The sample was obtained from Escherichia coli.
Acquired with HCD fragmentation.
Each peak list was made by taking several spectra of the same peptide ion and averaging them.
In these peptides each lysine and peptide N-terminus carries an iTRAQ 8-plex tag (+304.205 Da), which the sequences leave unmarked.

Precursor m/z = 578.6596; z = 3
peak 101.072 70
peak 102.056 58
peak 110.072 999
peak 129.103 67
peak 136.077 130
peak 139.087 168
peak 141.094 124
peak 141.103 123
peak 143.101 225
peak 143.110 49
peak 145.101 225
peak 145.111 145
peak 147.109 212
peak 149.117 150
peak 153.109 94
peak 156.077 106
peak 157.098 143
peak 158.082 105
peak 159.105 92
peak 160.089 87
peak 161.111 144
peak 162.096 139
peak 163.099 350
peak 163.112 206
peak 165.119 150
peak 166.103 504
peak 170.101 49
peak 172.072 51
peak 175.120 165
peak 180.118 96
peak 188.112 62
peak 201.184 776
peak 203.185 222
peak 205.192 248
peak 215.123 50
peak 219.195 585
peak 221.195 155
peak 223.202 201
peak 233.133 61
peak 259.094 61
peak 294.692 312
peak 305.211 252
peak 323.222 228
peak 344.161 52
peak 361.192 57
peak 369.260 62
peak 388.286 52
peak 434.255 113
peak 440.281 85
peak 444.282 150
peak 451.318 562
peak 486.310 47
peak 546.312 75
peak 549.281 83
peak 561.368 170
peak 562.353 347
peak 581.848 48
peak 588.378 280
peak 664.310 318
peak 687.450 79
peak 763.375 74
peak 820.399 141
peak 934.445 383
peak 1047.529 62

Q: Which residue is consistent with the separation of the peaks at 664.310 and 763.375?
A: The difference is 99.065, which corresponds to valine (V), residue mass 99.068.

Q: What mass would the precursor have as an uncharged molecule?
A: 1732.957 Da, which is the difference m/z − 1.00728 multiplied by 3.

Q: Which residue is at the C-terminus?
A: It is lysine (K).

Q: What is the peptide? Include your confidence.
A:
1) EDDVGNIVHK 0.99

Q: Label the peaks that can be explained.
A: 102.056 [immonium E]; 110.072 [immonium H]; 294.692 [y(2)²⁺]; 305.211 [tag ion]; 434.255 [b(1)]; 451.318 [y(1)]; 549.281 [b(2)]; 588.378 [y(2)]; 664.310 [b(3)]; 687.450 [y(3)]; 763.375 [b(4)]; 820.399 [b(5)]; 934.445 [b(6)]; 1047.529 [b(7)]

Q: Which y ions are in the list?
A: y1, y2 and y3.

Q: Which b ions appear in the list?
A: b1, b2, b3, b4, b5, b6 and b7.